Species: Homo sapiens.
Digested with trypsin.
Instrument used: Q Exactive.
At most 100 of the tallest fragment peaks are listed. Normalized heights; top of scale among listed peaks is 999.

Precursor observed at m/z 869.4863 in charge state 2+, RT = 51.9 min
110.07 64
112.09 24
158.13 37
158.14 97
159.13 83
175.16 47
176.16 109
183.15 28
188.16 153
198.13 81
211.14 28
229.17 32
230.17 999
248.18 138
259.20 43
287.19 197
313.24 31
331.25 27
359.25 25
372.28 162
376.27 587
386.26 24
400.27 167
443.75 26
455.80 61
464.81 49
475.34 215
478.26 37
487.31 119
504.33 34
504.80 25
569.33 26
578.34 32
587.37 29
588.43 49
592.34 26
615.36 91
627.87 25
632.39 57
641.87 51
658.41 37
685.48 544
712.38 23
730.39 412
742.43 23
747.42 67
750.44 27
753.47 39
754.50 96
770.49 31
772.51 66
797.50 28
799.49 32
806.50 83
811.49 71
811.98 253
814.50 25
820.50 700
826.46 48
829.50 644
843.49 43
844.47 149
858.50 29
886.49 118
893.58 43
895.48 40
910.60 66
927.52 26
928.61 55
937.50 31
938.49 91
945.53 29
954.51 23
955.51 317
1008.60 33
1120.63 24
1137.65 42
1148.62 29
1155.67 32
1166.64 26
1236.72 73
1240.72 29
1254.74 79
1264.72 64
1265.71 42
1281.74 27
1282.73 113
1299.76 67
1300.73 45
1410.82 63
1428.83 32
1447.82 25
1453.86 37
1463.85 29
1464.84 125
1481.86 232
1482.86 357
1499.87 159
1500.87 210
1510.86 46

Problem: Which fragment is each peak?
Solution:
- 112.09: immonium R-NH3
- 230.17: whole tag
- 259.20: a1
- 287.19: b1
- 359.25: y1-NH3
- 372.28: a2
- 376.27: y1
- 400.27: b2
- 443.75: b6²⁺
- 455.80: y6-H3PO4²⁺
- 475.34: y2
- 478.26: b7-H3PO4²⁺
- 487.31: b3
- 587.37: a4
- 588.43: y3
- 615.36: b4
- 685.48: y4
- 712.38: b5-H2O
- 730.39: b5
- 754.50: y5-H3PO4
- 820.50: precursor-H3PO4²⁺
- 858.50: a6
- 886.49: b6
- 910.60: y6-H3PO4
- 955.51: b7-H3PO4
- 1240.72: y9-H3PO4
- 1264.72: b10-H3PO4

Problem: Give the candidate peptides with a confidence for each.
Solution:
* (tmt)-GISQDRS(ph)PLVK(tmt)	0.99

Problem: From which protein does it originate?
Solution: Rho GTPase-activating protein 21 (ARHGAP21, Q5T5U3), residues 610 to 620.

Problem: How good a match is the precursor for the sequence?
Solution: Against the calculated m/z of 869.4869, the error is -0.7 ppm.

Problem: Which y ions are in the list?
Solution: y1, y2, y3 and y4.